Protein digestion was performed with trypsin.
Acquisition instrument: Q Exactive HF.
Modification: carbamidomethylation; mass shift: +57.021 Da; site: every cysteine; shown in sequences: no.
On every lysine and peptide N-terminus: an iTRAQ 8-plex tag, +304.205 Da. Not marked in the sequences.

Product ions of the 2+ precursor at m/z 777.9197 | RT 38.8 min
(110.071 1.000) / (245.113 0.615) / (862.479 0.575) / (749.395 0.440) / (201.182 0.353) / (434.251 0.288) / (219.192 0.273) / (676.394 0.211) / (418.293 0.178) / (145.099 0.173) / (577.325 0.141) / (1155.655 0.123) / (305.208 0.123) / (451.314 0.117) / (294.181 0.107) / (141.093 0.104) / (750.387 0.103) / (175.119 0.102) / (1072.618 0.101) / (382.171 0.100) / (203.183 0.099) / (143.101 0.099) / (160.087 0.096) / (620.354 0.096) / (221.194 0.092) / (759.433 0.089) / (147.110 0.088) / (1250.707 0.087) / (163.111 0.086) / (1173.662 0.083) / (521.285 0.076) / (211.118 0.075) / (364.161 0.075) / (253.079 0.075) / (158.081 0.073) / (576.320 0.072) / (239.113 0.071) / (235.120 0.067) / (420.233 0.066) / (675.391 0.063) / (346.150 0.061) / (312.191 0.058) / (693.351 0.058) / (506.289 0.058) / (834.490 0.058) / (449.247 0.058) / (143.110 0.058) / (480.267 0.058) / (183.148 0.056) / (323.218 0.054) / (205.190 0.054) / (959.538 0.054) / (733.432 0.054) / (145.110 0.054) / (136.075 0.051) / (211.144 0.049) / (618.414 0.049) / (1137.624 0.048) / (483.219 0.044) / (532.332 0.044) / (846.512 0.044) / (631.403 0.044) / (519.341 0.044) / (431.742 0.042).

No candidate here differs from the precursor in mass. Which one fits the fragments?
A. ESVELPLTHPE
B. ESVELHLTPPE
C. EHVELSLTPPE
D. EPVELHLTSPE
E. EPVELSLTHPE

Answer: A

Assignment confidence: very high, 99%
Fragment annotation:
* 110.071 = imm(H)
* 183.148 = int(LP-CO)
* 211.118 = int(TH-CO)
* 211.144 = int(LP)
* 235.120 = int(HP)
* 239.113 = int(TH)
* 245.113 = y2
* 294.181 = int(PLT-H2O)
* 312.191 = int(PLT)
* 364.161 = y3-H2O
* 382.171 = y3
* 434.251 = b1
* 449.247 = int(PLTH)
* 483.219 = y4
* 521.285 = b2
* 620.354 = b3
* 693.351 = y6
* 749.395 = b4
* 834.490 = a5
* 862.479 = b5
* 959.538 = b6
* 1072.618 = b7
* 1155.655 = b8-H2O
* 1173.662 = b8